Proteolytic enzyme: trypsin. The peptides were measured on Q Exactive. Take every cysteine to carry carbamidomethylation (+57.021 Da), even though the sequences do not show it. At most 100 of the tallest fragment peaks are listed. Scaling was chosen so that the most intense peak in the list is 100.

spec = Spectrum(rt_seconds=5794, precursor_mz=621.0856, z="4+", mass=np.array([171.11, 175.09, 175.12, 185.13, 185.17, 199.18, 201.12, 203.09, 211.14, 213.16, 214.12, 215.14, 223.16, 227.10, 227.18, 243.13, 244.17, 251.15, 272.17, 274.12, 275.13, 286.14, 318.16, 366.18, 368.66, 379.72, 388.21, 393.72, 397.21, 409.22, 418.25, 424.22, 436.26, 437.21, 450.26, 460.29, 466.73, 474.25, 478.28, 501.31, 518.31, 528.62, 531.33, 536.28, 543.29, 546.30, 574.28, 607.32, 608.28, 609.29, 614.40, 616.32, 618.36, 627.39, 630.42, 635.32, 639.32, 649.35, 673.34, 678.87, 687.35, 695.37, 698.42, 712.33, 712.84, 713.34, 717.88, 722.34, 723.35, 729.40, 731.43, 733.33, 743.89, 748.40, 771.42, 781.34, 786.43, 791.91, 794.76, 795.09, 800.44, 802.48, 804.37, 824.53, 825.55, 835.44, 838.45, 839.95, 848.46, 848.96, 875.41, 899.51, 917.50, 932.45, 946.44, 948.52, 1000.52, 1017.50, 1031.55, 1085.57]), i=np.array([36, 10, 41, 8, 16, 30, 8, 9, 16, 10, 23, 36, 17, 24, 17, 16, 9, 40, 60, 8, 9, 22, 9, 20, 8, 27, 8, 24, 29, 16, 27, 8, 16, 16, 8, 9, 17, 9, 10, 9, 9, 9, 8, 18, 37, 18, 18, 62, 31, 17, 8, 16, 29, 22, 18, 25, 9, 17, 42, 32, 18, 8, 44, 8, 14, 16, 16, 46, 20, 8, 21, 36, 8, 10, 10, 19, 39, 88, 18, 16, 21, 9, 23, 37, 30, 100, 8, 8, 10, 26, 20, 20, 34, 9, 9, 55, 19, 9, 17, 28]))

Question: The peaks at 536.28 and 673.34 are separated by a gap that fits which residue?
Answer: For a gap of 137.06, the match is histidine (H), with residue mass 137.06.

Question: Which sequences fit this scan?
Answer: VADIHHLLPETGLHIIDEGFVR [99%]

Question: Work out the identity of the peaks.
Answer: 175.12 is y1, 478.28 is y4, 607.32 is y5, 722.34 is y6, 835.44 is y7, 948.52 is y8, 1085.57 is y9, 543.29 is y9++, 678.87 is y12++, 791.91 is y14++, 848.46 is y15++, 794.76 is y21+++, 171.11 is b2, 286.14 is b3, 536.28 is b5, 673.34 is b6, 786.43 is b7, 393.72 is b7++, 899.51 is b8, 450.26 is b8++, 839.95 is y15-NH3++, 366.18 is internal DIH, 388.21 is internal IHH, 409.22 is internal TGLH, 437.21 is internal ADIH, 635.32 is internal PETGLH